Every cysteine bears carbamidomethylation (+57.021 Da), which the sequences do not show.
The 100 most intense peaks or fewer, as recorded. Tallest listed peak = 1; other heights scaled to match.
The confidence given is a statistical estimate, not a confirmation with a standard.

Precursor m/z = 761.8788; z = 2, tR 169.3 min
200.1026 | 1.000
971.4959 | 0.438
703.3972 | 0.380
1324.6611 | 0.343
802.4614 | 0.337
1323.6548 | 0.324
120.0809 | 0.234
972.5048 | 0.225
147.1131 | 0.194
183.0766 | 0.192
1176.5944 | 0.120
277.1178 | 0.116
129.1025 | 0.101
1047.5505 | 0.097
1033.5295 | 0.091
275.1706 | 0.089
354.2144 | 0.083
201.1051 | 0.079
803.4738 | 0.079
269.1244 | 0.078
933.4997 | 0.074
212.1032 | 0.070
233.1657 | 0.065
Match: AQFENMVSELVQK
Confidence in the match: 99%
Runners-up: n/a
Modified residues: none; Elemental formula: C66H107N17O22S; Calculated mass: 1521.7497 Da; Precursor error: -4.4 ppm; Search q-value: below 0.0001; Precursor neutral mass: 1521.743 Da; Order taken from the database: A1-Q2, S8-V11
Explained peaks: 147.1131 y1, 275.1706 y2, 703.3972 y6, 802.4614 y7, 933.4997 y8, 1047.5505 y9, 1176.5944 y10, 1323.6548 y11, 200.1026 b2, 129.1025 y1-H2O, 183.0766 b2-NH3, 277.1178 internal FE, 120.0809 imm F, 201.1051 b2 iso1, 1324.6611 y11 iso1

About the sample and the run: Recorded for this sample: organism: Thalassiosira pseudonana; strain: CCMP1335; material: whole cells; treatment: zinc added (no cobalt); time: log phase; medium: EDTA-buffered trace metal seawater medium. Peptides were produced with trypsin as the protease. MS instrument: Q Exactive.